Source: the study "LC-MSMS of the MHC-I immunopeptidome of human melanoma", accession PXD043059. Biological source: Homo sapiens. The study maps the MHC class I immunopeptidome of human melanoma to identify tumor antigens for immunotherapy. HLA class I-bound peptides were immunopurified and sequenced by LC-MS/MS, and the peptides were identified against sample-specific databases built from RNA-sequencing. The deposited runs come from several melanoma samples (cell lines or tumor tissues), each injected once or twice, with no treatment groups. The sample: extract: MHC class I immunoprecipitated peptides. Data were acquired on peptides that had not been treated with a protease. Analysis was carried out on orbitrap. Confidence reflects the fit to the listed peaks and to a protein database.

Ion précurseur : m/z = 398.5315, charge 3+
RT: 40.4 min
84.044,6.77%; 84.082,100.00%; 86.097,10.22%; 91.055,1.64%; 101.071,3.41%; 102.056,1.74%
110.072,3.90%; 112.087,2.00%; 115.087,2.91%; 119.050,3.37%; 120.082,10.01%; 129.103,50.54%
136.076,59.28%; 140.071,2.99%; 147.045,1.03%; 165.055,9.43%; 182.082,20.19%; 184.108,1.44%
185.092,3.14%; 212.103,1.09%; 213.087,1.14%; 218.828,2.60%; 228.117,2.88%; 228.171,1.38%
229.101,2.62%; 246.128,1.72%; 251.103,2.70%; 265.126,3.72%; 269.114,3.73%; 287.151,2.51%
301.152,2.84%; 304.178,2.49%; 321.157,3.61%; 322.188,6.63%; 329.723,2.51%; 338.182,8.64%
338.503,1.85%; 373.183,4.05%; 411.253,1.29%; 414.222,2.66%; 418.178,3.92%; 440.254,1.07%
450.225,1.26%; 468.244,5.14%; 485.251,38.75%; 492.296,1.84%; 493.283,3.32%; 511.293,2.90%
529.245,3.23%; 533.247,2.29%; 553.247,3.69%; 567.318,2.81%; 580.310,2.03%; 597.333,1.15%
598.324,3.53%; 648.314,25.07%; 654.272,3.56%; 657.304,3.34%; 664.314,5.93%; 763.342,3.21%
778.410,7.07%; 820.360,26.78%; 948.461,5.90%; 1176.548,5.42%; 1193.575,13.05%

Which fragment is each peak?
84.082 (K-NH3 immonium), 136.076 (Y immonium), 485.251 (y3), 648.314 (y4), 182.082 (y1), 1193.575 (p), 120.082 (F immonium), 338.182 (y2), 84.044 (E-H2O immonium), 418.178 (b4), 265.126 (b5-NH3++), 321.157 (y2-NH3), 529.245 (b5-NH3), 533.247 (y8++), 112.087 (R-NH3 immonium), 102.056 (E immonium)

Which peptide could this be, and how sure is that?
KECGKYFRY
Match probability: 0.99

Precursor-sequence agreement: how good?
The error is +2.3 ppm, given a calculated m/z of 398.5306.

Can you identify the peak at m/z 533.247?
Ion: y8++. m/z: 533.247. Corresponds to the last 8 residues (ECGKYFRY), charge 2+.

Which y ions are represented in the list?
y1, y2, y3, y4 and y8.